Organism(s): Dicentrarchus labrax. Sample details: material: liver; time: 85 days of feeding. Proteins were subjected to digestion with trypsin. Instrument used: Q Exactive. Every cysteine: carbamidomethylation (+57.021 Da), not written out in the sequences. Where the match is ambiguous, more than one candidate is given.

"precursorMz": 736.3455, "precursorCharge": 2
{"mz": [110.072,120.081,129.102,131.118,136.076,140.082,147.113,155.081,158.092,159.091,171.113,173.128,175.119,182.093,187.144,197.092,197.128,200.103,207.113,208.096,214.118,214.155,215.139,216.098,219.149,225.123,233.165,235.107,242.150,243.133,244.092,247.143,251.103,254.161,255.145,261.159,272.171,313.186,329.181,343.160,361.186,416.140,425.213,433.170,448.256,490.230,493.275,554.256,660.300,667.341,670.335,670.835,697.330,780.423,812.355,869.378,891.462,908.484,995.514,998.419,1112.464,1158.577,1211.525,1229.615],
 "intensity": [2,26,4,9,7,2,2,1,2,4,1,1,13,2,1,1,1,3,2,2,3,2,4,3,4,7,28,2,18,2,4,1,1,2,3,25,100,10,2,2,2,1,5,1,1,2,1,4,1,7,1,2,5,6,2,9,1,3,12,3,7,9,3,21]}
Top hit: IFVNEGDFYDPR (99%)
PTMs: none
Calculated monoisotopic mass: 1470.6779 Da
Cleavages seen: 8 of 11
Precursor neutral mass: 1470.676 Da
Order taken from the database: I1-F2, F8-D10
Annotation: 120.081 -> immonium F, 136.076 -> immonium Y, 158.092 -> y1-NH3, 175.119 -> y1, 214.118 -> internal VN, 216.098 -> internal NE-CO, 219.149 -> internal FV-CO, 233.165 -> a2, 244.092 -> internal NE, 247.143 -> internal FV, 254.161 -> y2-H2O, 255.145 -> y2-NH3, 261.159 -> b2, 272.171 -> y2, 343.160 -> internal VNE, 361.186 -> internal FVN, 416.140 -> internal NEGD, 490.230 -> internal FVNE, 697.330 -> y5, 812.355 -> y6, 869.378 -> y7, 998.419 -> y8, 1112.464 -> y9, 1211.525 -> y10
Likely co-fragmented peptide: IQAYSQLLESYR (2+), giving 242.150 -> b2, 313.186 -> b3, 425.213 -> y3, 554.256 -> y4, 667.341 -> y5, 780.423 -> y6, 908.484 -> y7, 995.514 -> y8, 1158.577 -> y9, 1229.615 -> y10